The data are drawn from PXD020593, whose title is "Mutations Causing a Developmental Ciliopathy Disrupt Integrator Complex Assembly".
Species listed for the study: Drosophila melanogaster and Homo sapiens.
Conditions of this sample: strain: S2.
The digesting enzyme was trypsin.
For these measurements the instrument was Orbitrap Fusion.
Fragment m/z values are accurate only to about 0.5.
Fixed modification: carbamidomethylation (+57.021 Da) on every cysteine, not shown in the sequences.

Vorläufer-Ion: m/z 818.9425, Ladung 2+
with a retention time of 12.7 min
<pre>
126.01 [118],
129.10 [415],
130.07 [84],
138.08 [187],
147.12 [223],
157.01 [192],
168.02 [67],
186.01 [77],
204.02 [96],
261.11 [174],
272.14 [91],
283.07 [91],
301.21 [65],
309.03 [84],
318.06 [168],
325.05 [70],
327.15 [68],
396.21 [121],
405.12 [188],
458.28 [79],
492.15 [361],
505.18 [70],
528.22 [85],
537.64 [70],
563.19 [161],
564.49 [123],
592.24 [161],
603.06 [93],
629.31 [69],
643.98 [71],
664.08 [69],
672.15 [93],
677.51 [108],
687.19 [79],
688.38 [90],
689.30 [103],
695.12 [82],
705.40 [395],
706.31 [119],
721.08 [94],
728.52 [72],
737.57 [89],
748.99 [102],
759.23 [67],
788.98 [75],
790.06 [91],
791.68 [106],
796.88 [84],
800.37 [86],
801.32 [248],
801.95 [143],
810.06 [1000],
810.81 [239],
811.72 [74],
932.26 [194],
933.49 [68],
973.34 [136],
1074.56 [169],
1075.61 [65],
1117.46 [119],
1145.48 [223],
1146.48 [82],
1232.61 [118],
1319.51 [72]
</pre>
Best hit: RPAAPVINPGTASSGNK (confidence 99%)
Modified residues: none | Molecular formula: C69H117N23O23 | Calculated monoisotopic mass: 1635.8693 Da | Error: +0.7 ppm | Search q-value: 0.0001 | Protein: Regulatory protein zeste (prod, Q7JNE1) | Taxon: Drosophila melanogaster | Order not fixed by the main ion series: R1-A3, P5-V6, N8-G10
Peak identities: parent-18^2+ at 810.06; a1 at 129.10; b7 at 705.40; y5 at 492.15; y9-17 or b8-18 at 801.32; y1 at 147.12; b12 at 1145.48; y10 at 932.26; y4 at 405.12; y2 at 261.11; b11 at 1074.56; y3 at 318.06; y6 at 563.19; b6 at 592.24; b10 at 973.34; b4 at 396.21; b7 iso1 at 706.31; b13 at 1232.61; b7-17 at 688.38; y9-18 at 800.37; b12 iso1 at 1146.48; b14 at 1319.51; b11^2+ at 537.64; b3 at 325.05; y3-17 at 301.21; b11 iso1 at 1075.61